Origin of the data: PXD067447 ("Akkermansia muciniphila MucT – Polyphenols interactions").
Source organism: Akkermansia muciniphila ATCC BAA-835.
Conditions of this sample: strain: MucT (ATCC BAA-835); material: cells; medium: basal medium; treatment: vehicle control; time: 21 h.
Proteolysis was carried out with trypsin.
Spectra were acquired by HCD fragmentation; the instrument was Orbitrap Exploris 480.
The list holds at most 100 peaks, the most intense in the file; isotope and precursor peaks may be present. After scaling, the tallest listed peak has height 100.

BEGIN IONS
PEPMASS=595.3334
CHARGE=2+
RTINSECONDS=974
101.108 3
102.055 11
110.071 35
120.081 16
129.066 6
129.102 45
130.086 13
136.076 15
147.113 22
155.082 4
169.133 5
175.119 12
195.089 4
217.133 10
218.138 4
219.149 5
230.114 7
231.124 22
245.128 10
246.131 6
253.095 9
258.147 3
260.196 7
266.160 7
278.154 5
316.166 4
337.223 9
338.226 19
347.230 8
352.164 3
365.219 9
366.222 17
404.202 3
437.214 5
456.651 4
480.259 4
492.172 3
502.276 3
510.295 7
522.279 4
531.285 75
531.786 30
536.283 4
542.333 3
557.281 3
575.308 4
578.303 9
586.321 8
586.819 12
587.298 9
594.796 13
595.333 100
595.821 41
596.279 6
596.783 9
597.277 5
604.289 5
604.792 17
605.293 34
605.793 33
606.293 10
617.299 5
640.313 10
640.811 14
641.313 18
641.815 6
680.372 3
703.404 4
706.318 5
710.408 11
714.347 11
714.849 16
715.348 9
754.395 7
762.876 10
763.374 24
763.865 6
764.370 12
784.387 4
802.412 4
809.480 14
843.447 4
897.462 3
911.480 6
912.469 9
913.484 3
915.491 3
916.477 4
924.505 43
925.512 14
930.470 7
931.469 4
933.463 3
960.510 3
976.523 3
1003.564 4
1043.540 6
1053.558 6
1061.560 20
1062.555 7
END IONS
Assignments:
m/z 147.113: y1 +K
m/z 260.196: y2 +L
m/z 347.230: y3 +S
m/z 510.295: y4 +Y
m/z 710.408: y6 +SL
m/z 809.480: y7 +V
m/z 924.505: y8 +D
m/z 1061.560: y9 +H
m/z 531.285: y9^2+
m/z 266.160: b2 +KH
m/z 480.259: b4 +DV
m/z 680.372: b6 +SL
m/z 843.447: b7 +Y
m/z 930.470: b8 +S
m/z 1043.540: b9 +L
m/z 522.279: b9^2+
m/z 129.102: y1-H2O
m/z 130.086: y1-NH3
m/z 912.469: b8-H2O
m/z 101.108: a1
m/z 586.321: precursor-H2O^2+
m/z 586.819: precursor-NH3^2+
m/z 595.333: precursor^2+
m/z 352.164: internal HDV
m/z 110.071: Imm-H
m/z 136.076: Imm-Y
m/z 531.786: y9^2+ iso1
m/z 925.512: y8 iso1
m/z 931.469: b8 iso1
m/z 1062.555: y9 iso1
Peptide call: KHDVSLYSLK [almost certain, 99%]
Error: +1.7 ppm; Matched intensity: 46%; Bond coverage: 8 of 9; Measured neutral mass: 1188.652 Da; Residues the ladder does not order: S5-L6
Another precursor seems to contribute: HGLEPDGPLAGK, 2+, precursor 595.81. Ions: b2 195.089, b4 437.214, y6 542.333, b7 706.318, y11 1053.558